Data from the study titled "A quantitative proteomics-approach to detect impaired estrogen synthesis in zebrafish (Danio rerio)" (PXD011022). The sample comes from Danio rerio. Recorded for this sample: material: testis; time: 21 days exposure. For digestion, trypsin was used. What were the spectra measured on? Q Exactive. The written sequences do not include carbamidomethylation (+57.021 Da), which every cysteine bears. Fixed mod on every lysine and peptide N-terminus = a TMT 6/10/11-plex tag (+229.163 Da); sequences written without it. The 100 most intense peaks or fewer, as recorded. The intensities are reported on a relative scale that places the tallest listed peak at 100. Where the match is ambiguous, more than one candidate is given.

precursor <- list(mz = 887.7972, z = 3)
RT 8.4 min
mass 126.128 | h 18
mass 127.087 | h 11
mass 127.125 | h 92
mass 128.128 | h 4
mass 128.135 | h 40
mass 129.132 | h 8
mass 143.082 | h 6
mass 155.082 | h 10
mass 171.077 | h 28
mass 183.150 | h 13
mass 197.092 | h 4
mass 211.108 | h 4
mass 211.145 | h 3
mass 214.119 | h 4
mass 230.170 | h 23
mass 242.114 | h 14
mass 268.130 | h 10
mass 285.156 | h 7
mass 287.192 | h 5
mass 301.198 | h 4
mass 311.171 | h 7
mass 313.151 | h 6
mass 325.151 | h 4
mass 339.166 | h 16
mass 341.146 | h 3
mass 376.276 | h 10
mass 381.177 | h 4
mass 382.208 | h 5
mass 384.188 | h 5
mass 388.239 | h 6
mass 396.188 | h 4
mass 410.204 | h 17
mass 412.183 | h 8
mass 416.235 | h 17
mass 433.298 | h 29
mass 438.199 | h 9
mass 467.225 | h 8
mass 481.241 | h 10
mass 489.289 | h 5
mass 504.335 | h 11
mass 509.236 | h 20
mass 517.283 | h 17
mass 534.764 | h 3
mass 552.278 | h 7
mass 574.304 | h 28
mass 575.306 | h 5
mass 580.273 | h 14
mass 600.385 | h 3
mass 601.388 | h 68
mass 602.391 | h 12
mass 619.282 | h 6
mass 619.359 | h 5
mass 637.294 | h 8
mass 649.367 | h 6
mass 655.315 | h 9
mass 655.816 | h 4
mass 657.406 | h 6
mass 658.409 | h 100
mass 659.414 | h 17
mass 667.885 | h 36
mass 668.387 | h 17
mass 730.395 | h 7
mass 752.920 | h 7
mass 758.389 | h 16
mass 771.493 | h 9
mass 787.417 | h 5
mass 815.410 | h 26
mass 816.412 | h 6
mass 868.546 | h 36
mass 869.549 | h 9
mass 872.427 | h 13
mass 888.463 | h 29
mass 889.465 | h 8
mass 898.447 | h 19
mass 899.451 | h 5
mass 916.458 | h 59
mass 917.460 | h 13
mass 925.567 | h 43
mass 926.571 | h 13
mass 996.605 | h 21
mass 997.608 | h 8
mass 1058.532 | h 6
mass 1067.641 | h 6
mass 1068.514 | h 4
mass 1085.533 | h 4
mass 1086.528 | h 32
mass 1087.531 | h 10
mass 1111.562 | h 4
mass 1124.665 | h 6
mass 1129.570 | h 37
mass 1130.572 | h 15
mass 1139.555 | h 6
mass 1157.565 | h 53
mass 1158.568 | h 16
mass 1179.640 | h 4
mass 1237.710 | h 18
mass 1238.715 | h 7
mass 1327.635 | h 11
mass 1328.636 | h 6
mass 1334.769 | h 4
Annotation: 126.128: reporter ion, 127.087: int GP-CO, 127.125: reporter ion, 128.128: reporter ion, 128.135: reporter ion, 129.132: reporter ion, 143.082: int AA, 155.082: int GP, 171.077: int P[Oxidation]G, 183.150: int PI-CO, 211.108: int PP[Oxidation], 211.145: int PI, 230.170: intact tag, 242.114: int GPS, 268.130: int P[Oxidation]GP, 287.192: b1, 301.198: y4 2+, 313.151: int P[Oxidation]GAA, 325.151: int GPP[Oxidation]G, 339.166: int AP[Oxidation]GP, 376.276: y1, 381.177: int P[Oxidation]GPP[Oxidation], 388.239: a2, 410.204: int PP[Oxidation]GAA, 412.183: int P[Oxidation]GAP[Oxidation]G, 416.235: b2, 433.298: y2, 438.199: int P[Oxidation]GPP[Oxidation]G, 467.225: int PP[Oxidation]GAAG, 489.289: a3, 504.335: y3, 509.236: int P[Oxidation]GAP[Oxidation]GP, 517.283: b3, 574.304: b4, 575.306: b4 iso1, 601.388: y4, 602.391: y4 iso1, 619.359: y12 2+, 658.409: y5, 659.414: y5 iso1, 667.885: y13 2+, 668.387: y13 2+ iso1, 730.395: a6, 752.920: y15 2+, 758.389: b6, 771.493: y6, 787.417: a7, 815.410: b7, 816.412: b7 iso1, 868.546: y7, 869.549: y7 iso1, 888.463: a8, 889.465: a8 iso1, 898.447: b8-H2O, 899.451: b8-H2O iso1, 916.458: b8, 917.460: b8 iso1, 925.567: y8, 926.571: y8 iso1, 996.605: y9, 997.608: y9 iso1, 1058.532: a10, 1067.641: y10, 1068.514: b10-H2O, 1086.528: b10, 1087.531: b10 iso1, 1124.665: y11, 1129.570: a11, 1130.572: a11 iso1, 1139.555: b11-H2O, 1157.565: b11, 1158.568: b11 iso1, 1237.710: y12, 1238.715: y12 iso1, 1327.635: b13, 1328.636: b13 iso1, 1334.769: y13
Best candidate: GETGPSGTP[Oxidation]GAP[Oxidation]GPP[Oxidation]GAAGPIGPAGK
Probability: 0.75
Runners-up: -
Observed mass: 2660.370 Da